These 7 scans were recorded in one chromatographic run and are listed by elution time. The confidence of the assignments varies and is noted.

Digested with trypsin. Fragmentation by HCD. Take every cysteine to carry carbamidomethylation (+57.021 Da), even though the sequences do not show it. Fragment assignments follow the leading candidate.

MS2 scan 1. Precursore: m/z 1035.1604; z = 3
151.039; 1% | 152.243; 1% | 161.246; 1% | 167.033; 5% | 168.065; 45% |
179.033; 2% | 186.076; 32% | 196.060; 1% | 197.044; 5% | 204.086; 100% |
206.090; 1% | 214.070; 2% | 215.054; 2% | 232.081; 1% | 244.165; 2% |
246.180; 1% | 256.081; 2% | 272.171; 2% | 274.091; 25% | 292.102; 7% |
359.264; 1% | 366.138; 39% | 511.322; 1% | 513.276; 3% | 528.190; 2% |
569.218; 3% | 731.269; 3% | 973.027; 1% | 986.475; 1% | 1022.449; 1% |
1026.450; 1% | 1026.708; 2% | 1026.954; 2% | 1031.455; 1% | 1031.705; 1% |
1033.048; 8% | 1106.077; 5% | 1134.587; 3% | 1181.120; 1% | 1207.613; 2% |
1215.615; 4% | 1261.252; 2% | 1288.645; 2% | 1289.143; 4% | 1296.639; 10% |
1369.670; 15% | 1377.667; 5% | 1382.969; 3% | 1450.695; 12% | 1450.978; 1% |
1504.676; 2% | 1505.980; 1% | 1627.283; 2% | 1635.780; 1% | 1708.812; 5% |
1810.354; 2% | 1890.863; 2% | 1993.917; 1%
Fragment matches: none
Likeliest peptide: no confident match

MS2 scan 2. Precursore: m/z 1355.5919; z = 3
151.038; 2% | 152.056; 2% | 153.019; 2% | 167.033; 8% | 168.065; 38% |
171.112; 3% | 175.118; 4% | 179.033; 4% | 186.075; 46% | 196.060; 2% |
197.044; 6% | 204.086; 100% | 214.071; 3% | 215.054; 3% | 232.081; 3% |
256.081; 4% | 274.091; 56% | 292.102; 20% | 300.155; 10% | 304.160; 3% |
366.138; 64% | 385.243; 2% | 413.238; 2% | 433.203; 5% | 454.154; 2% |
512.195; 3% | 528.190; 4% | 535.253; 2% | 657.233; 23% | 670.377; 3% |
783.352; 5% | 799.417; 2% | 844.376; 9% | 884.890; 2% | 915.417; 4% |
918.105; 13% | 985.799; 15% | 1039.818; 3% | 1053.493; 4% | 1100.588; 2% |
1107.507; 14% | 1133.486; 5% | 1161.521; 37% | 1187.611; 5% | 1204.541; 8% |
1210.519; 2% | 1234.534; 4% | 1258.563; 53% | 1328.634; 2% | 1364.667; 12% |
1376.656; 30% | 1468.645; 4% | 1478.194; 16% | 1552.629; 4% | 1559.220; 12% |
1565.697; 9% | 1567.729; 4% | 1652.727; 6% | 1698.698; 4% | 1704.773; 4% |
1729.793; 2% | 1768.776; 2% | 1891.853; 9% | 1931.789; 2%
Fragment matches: [(168.065, "HexNAc-2H2O oxonium"), (171.112, "b2+"), (175.118, "y1+"), (186.075, "HexNAc-H2O oxonium"), (204.086, "HexNAc oxonium"), (274.091, "NeuAc-H2O oxonium"), (292.102, "NeuAc oxonium"), (300.155, "b3+"), (304.160, "y2+"), (366.138, "HexHexNAc oxonium"), (385.243, "a4+"), (413.238, "b4+"), (433.203, "y3+"), (528.190, "Hex2HexNAc oxonium"), (657.233, "HexHexNAcNeuAc oxonium"), (670.377, "b6+"), (783.352, "y14++"), (799.417, "b7+"), (844.376, "y7+"), (915.417, "y8+"), (918.105, "Y0+++"), (985.799, "Y1+++"), (1100.588, "b10+"), (1133.486, "y10+"), (1187.611, "b11+"), (1234.534, "y11+"), (1376.656, "Y0++"), (1468.645, "y13+"), (1478.194, "Y1++"), (1565.697, "y14+"), (1652.727, "y15+")]
Likeliest peptide: IGEIKEETTVSPPHTSMAPAQDEER and O-linked sugar of composition HexNAc2Hex2NeuAc2 (+1312.455 Da), position not fixed by the fragments
Confidence in the match: 0.90
Close rivals: none

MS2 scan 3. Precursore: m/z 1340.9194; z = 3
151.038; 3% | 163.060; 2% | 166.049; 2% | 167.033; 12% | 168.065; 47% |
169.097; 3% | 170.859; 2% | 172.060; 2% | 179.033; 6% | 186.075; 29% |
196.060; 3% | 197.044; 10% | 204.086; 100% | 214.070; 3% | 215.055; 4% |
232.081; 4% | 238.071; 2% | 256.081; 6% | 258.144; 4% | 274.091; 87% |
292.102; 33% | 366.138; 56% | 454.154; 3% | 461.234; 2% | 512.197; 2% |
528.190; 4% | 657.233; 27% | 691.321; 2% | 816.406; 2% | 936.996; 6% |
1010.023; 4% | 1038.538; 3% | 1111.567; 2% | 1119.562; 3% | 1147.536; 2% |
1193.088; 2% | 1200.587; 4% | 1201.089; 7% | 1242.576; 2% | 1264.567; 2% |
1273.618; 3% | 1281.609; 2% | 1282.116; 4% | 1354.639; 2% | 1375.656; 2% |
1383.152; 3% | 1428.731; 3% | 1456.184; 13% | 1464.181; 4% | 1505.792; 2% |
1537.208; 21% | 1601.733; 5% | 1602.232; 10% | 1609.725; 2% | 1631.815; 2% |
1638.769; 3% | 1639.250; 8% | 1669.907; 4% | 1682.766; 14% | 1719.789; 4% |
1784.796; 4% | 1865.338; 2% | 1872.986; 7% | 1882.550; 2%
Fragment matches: [(168.065, "HexNAc-2H2O oxonium"), (169.097, "internal PA"), (186.075, "HexNAc-H2O oxonium"), (204.086, "HexNAc oxonium"), (258.144, "y2-H2O+"), (274.091, "NeuAc-H2O oxonium"), (292.102, "NeuAc oxonium"), (366.138, "HexHexNAc oxonium"), (461.234, "y4+"), (512.197, "HexHexNAcFuc oxonium"), (528.190, "Hex2HexNAc oxonium"), (657.233, "HexHexNAcNeuAc oxonium"), (691.321, "y6+"), (936.996, "Y1++"), (1010.023, "Y1+Fuc++"), (1038.538, "Y2++"), (1111.567, "Y2+Fuc++"), (1119.562, "Y3++"), (1200.587, "Y4++"), (1201.089, "Y4++ isotope"), (1281.609, "Y5++"), (1282.116, "Y5++ isotope"), (1428.731, "y13+"), (1505.792, "b14-H2O+"), (1669.907, "Y0+"), (1872.986, "Y1+")]
Likeliest peptide: KIPAIN(HexNAc4Hex5Fuc1NeuAc2)QTITEANEK
Confidence in the match: 0.90
Close rivals: none
Bonds covered: 3 of 14
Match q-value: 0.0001

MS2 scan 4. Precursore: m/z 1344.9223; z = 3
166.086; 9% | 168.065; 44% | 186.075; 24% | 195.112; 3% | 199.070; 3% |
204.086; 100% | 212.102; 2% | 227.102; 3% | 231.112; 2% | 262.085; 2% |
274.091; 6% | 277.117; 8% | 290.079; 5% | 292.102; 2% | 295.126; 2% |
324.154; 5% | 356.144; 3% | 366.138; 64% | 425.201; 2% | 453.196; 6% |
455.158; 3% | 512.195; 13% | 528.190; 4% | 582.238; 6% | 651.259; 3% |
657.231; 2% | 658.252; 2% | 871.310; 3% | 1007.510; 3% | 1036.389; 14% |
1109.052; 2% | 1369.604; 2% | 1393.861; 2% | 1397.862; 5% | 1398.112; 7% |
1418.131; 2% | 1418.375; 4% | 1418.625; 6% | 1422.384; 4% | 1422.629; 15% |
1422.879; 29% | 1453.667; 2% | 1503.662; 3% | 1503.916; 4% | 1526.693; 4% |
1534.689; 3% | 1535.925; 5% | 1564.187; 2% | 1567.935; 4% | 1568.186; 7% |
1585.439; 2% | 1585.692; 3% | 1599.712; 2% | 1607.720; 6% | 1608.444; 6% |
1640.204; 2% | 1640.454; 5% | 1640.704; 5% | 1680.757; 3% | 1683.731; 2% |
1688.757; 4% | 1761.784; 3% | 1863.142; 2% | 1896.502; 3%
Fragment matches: none
Likeliest peptide: no confident match

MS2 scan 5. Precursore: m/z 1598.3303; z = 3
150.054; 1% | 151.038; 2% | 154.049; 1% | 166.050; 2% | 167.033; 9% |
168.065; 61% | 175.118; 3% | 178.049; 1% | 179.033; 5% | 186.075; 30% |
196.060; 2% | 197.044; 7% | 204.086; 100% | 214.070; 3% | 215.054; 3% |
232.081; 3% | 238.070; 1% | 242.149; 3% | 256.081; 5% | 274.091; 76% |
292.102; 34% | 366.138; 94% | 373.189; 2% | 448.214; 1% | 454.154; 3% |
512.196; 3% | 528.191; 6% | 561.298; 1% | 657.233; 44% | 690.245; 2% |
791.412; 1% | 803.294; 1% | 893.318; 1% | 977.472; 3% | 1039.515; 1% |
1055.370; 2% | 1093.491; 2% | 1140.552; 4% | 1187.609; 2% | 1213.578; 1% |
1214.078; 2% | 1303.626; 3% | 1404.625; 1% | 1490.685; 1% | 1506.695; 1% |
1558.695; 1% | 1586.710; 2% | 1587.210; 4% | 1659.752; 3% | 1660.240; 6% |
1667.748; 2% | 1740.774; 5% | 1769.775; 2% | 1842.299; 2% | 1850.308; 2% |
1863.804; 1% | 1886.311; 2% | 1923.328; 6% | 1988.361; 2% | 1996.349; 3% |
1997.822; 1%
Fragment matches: [(168.065, "HexNAc-2H2O oxonium"), (175.118, "y1+"), (186.075, "HexNAc-H2O oxonium"), (204.086, "HexNAc oxonium"), (242.149, "b2+"), (274.091, "NeuAc-H2O oxonium"), (292.102, "NeuAc oxonium"), (366.138, "HexHexNAc oxonium"), (373.189, "b3+"), (512.196, "HexHexNAcFuc oxonium"), (528.191, "Hex2HexNAc oxonium"), (657.233, "HexHexNAcNeuAc oxonium"), (791.412, "b7+"), (977.472, "b9+"), (1140.552, "Y1++"), (1187.609, "b11+"), (1213.578, "Y1+Fuc++"), (1214.078, "Y1+Fuc++ isotope")]
Likeliest peptide: IQMLSFAGEPLPQN(HexNAc5Hex6Fuc1NeuAc2)SSMAR
Confidence in the match: 0.90
Close rivals: none
Bonds covered: 6 of 18
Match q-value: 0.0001

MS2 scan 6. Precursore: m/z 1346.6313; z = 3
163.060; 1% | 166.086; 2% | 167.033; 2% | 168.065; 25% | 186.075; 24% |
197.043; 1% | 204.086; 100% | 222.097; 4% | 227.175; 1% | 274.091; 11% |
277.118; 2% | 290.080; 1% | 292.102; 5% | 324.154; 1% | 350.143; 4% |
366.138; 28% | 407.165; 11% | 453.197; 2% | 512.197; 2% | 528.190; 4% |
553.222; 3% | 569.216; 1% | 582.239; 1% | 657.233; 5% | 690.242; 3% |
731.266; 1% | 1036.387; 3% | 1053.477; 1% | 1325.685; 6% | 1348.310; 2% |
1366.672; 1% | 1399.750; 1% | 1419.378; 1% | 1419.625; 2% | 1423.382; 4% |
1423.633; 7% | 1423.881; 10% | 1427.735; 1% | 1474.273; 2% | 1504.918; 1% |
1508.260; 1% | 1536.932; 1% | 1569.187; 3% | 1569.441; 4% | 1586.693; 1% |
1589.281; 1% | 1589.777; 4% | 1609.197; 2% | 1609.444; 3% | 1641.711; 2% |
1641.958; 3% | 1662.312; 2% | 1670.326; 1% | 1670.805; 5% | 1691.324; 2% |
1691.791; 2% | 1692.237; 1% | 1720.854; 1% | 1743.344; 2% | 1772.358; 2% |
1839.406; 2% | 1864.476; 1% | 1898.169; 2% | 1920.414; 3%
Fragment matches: none
Likeliest peptide: no reliable match

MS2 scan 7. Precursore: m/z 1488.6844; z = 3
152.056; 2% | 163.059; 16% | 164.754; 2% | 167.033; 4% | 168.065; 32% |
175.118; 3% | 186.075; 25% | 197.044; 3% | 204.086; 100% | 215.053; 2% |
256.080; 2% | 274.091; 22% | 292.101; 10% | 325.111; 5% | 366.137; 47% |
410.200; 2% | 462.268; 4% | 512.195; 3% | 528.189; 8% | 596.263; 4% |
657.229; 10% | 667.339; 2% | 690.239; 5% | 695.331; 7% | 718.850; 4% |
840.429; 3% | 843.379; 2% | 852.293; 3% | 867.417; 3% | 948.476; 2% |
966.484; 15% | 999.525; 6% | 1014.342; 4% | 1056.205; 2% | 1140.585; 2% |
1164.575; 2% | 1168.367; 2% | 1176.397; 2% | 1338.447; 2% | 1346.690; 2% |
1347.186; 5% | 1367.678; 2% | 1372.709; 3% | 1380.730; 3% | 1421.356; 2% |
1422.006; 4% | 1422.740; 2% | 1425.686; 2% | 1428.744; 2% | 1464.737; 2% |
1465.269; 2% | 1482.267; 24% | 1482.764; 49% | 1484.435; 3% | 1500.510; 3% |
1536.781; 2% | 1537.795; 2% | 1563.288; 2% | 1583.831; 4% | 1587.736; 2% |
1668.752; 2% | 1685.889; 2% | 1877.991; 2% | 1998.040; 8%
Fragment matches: none
Likeliest peptide: none found